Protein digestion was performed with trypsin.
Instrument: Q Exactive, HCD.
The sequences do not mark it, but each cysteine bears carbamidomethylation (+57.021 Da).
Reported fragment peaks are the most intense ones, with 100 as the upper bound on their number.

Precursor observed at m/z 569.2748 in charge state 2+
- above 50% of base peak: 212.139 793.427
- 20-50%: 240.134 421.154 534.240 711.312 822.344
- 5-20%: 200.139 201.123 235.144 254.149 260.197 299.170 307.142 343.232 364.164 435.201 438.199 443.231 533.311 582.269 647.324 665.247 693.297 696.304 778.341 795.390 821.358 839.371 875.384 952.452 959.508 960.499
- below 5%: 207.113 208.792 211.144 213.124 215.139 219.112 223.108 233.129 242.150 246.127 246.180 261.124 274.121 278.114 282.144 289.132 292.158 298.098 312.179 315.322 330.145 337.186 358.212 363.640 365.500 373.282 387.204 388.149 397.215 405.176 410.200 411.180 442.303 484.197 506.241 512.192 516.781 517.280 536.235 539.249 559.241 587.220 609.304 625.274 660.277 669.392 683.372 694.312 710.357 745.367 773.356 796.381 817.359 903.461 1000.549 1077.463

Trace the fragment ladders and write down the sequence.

The precursor sits at m/z 569.2748 with charge 2+, so the neutral mass is 1136.535 Da.

y ladder (C-terminus first), start = water + proton (19.018):
y2 307.142: +288.124 = maybe C(+57.02) + K; order not shown
y3 364.164: +57.022 = G
y4 435.201: +71.037 = A
y5 582.269: +147.068 = F
y6 711.312: +129.043 = E
y7 839.371: +128.059 = Q
y8 952.452: +113.081 = L/I
From: last y ion; to: whole peptide (MH+); difference: 185.09 = maybe A + N, or G + Q; order not shown

Result: <185.09>LQEFAG<288.124>, incomplete where a mass is shown. Read L as L or I.

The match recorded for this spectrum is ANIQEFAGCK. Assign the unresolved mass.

AN weighs 185.080, for the gap of 185.09.
C[Carbamidomethyl]K weighs 288.126, for the gap of 288.124.
Whole peptide: calculated 1136.528 Da, measured 1136.535.

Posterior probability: 0.99
Explained peaks: y2 +CK (307.142) | y3 +G (364.164) | y4 +A (435.201) | y5 +F (582.269) | y6 +E (711.312) | y7 +Q (839.371) | y8 +I (952.452) | b3 +ANI (299.170) | y2-H2O (289.132) | y6-H2O (693.297) | y7-H2O (821.358) | y7-NH3 (822.344) | y7-H2O^2 (411.180) | b3-NH3 (282.144) | b4-NH3 (410.200) | b5-NH3 (539.249) | QEF internal (405.176)